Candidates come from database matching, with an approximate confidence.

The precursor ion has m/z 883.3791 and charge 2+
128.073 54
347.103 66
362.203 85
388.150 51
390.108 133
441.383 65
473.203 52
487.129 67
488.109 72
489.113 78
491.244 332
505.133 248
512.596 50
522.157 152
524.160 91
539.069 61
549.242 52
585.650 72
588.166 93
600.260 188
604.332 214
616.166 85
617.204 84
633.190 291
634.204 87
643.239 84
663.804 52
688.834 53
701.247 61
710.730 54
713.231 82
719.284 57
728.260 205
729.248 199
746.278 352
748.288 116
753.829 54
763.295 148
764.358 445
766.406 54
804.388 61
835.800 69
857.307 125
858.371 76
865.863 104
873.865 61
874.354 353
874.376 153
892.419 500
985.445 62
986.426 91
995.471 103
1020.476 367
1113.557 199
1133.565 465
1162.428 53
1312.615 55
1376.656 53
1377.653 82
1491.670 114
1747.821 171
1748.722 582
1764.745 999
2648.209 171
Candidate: C(cam)NDDQLQQC(cam)IENTK
Match confidence: 99%
Elemental formula: C68H112N22O29S2
Monoisotopic mass: 1764.7407 Da
Error: +1.7 ppm
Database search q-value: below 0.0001
Residues the ladder does not order: C1-N2, N12-K14
Peaks accounted for:
128.073 54 ?
347.103 66 ?
362.203 85 y3+
388.150 51 ?
390.108 133 b3+
441.383 65 ?
473.203 52 ?
487.129 67 b4-H2O+
488.109 72 b4-NH3+
489.113 78 ?
491.244 332 y4+
505.133 248 b4+
512.596 50 ?
522.157 152 ?
524.160 91 ?
539.069 61 ?
549.242 52 ?
585.650 72 ?
588.166 93 ?
600.260 188 ?
604.332 214 y5+
616.166 85 b5-NH3+
617.204 84 ?
633.190 291 b5+
634.204 87 ?
643.239 84 ?
663.804 52 ?
688.834 53 y11++
701.247 61 ?
710.730 54 ?
713.231 82 ?
719.284 57 ?
728.260 205 b6-H2O+
729.248 199 b6-NH3+
746.278 352 b6+
748.288 116 ?
753.829 54 ?
763.295 148 ?
764.358 445 y6+
766.406 54 ?
804.388 61 ?
835.800 69 ?
857.307 125 b7-NH3+
858.371 76 ?
865.863 104 ?
873.865 61 ?
874.354 353 ?
874.376 153 prec-H2O++
892.419 500 y7+
985.445 62 ?
986.426 91 ?
995.471 103 ?
1020.476 367 y8+
1113.557 199 ?
1133.565 465 y9+
1162.428 53 b9+
1312.615 55 ?
1376.656 53 y11+
1377.653 82 y11+ isotope
1491.670 114 y12+
1747.821 171 ?
1748.722 582 ?
1764.745 999 ?
2648.209 171 ?

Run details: Enzyme: trypsin. Spectrometer: timsTOF Pro.